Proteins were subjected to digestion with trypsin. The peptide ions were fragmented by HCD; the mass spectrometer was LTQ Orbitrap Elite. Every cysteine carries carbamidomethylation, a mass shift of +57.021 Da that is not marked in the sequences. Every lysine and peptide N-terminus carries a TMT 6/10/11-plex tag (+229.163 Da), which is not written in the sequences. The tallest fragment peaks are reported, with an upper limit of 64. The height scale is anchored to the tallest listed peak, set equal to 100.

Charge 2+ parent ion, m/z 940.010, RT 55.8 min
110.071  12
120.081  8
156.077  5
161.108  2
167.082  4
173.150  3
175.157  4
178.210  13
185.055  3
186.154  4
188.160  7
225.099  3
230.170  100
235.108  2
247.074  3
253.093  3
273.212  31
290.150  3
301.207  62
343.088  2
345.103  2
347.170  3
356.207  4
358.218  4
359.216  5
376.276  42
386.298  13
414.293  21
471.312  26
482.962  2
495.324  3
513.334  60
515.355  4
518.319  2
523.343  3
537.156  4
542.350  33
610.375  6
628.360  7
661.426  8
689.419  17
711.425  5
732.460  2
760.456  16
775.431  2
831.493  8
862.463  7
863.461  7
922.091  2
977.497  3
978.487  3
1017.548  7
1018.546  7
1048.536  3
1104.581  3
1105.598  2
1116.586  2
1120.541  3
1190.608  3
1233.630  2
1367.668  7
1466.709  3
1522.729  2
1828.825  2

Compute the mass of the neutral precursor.
Neutral mass = 2 × (m/z − 1.00728) = 1878.005 Da.

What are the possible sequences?
  AIGAFAAADSFDHK (confidence 99%)

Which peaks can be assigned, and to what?
110.071 (imm. H), 120.081 (imm. F), 225.099 (internal DH-28), 230.170 (whole tag), 235.108 (internal SF), 253.093 (internal DH), 273.212 (a1), 290.150 (internal AFA), 301.207 (b1), 347.170 (internal GAFA), 376.276 (y1), 386.298 (a2), 414.293 (b2), 471.312 (b3), 495.324 (y2-18), 513.334 (y2), 542.350 (b4), 628.360 (y3), 661.426 (a5), 689.419 (b5), 732.460 (a6), 760.456 (b6), 775.431 (y4), 831.493 (b7), 862.463 (y5), 863.461 (y5 13C), 977.497 (y6), 1017.548 (b9), 1018.546 (b9 13C), 1048.536 (y7), 1104.581 (b10), 1190.608 (y9)